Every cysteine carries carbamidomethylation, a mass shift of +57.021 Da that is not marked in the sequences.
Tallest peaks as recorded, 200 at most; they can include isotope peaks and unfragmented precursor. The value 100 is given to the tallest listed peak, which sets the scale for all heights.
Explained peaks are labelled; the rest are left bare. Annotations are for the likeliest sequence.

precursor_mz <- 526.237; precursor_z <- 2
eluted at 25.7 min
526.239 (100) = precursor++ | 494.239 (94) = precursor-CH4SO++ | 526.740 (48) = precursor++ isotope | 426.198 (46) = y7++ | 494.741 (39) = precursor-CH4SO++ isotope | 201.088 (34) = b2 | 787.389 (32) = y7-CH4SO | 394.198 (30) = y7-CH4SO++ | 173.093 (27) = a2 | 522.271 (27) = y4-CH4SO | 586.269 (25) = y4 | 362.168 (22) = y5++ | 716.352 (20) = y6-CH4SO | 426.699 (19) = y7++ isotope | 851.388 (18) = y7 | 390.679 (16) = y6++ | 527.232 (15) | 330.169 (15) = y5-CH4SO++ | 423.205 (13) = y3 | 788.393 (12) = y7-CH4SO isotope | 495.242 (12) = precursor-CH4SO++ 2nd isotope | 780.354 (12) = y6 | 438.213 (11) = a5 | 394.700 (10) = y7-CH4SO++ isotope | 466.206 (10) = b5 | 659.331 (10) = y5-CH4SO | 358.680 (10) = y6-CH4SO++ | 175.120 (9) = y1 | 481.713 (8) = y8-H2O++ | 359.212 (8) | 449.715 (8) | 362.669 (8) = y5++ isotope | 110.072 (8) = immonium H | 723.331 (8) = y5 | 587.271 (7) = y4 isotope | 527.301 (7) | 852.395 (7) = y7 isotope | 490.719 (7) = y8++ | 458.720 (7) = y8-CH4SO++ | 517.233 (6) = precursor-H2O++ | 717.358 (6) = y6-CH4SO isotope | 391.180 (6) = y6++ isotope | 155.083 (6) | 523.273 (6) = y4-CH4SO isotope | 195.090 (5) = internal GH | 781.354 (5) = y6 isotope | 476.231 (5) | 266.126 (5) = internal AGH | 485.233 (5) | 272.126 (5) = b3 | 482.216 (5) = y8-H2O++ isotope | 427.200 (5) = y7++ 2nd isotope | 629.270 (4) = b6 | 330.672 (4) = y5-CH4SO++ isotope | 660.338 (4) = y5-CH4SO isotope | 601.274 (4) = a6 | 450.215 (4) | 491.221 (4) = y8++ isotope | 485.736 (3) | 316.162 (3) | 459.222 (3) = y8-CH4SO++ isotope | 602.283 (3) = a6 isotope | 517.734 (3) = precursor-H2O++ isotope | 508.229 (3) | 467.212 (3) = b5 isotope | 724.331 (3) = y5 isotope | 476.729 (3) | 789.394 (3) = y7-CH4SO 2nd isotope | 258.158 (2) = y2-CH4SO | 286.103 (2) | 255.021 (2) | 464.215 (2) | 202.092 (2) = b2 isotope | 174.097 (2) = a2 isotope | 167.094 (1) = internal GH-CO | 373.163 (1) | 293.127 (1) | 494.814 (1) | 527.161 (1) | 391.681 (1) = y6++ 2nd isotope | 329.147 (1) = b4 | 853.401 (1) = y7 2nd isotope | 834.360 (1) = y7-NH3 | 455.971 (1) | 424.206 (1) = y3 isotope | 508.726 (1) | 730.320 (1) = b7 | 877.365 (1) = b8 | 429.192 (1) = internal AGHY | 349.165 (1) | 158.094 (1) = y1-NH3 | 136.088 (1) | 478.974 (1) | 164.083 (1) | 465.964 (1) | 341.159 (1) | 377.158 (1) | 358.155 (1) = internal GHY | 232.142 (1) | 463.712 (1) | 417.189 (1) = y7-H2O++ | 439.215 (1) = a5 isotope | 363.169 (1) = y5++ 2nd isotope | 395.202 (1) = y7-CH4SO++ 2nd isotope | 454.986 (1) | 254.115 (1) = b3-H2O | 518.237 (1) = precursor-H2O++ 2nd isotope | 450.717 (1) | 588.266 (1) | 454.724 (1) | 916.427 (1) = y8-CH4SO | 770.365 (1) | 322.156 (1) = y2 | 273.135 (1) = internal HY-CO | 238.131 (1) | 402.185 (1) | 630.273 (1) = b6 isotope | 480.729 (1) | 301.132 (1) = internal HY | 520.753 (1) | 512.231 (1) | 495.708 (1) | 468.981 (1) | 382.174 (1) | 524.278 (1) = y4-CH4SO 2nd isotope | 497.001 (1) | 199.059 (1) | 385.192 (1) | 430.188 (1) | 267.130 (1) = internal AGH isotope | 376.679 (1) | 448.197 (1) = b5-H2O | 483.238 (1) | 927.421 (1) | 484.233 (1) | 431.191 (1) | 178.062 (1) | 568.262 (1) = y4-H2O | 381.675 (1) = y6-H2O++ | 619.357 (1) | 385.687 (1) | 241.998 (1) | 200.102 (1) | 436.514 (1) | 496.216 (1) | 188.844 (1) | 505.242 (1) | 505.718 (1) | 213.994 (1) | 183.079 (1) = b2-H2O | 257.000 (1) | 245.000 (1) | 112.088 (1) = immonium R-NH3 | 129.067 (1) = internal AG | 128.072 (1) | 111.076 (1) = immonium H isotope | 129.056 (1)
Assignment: AEAGHYTM(ox)R, probability 99%
Chemical formula: C43H66N14O15S
Theoretical neutral mass: 1050.4553 Da
Share of listed intensity explained: 88%
From protein: Platelet-derived growth factor receptor beta (PDGFRB, P09619)
Protein positions: 389-397
Precursor neutral mass: 1050.459 Da
Stretches of unproven order: none

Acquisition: The origin of the sample is Homo sapiens. Fragmentation by HCD.